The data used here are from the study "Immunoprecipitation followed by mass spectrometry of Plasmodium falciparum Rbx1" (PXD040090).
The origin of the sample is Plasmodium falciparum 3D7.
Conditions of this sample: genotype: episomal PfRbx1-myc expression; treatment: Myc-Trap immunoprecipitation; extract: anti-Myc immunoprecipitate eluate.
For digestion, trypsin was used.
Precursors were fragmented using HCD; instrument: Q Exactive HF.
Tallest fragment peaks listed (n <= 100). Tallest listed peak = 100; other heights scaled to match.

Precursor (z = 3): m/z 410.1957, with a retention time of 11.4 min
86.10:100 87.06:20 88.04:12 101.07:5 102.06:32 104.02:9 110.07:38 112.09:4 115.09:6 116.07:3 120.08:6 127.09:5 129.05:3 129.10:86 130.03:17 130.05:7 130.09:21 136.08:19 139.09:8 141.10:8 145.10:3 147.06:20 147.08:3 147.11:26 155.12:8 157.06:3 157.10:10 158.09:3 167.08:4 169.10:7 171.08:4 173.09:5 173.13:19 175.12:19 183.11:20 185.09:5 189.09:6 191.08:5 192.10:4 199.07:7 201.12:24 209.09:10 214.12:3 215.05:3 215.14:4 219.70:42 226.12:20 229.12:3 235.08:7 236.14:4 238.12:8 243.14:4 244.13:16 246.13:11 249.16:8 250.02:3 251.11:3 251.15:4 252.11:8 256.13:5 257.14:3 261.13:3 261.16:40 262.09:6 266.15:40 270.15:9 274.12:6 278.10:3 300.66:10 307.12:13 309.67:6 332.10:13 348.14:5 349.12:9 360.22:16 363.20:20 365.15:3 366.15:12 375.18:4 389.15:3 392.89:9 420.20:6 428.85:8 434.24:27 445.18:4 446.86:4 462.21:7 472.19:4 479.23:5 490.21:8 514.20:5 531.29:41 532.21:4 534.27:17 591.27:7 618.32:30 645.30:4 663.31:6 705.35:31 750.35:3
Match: NNHLSEC(+71.04)VNK (high)
Modified residues: propionamide on C7
Chemical formula: C49H81N17O18S
Mass error: -1.1 ppm
Share of listed intensity explained: 38%
Bond coverage: 7 of 9
Source protein: Tetratricopeptide repeat protein, putative (PF3D7_1241900, Q8I510)
Peak labels: 86.10 immonium L/I, 87.06 a1, 102.06 immonium E, 110.07 immonium H, 129.10 y1-H2O, 130.09 y1-NH3, 147.11 y1, 243.14 y2-H2O, 244.13 y2-NH3, 261.16 y2, 348.14 b3-H2O, 349.12 b3-NH3, 360.22 y3, 366.15 b3, 462.21 b4-NH3, 479.23 b4, 534.27 y4, 645.30 y5-H2O, 663.31 y5, 750.35 y6